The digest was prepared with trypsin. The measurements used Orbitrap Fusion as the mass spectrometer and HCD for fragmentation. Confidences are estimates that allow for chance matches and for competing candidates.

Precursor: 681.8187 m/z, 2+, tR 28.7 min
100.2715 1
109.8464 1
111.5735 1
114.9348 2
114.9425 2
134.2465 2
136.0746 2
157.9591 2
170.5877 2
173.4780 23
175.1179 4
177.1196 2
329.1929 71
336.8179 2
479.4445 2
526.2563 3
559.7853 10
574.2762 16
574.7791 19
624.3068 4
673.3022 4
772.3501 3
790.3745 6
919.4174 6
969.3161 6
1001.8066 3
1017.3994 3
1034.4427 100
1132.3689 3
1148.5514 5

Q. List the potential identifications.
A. DEIREEFDPGR [secure, 99%]

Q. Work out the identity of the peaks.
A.
mz,ion
175.12,y1
329.19,y3
559.79,y9^2
624.31,y10^2
673.30,p-NH3^2
772.35,b6
919.42,b7
1034.44,b8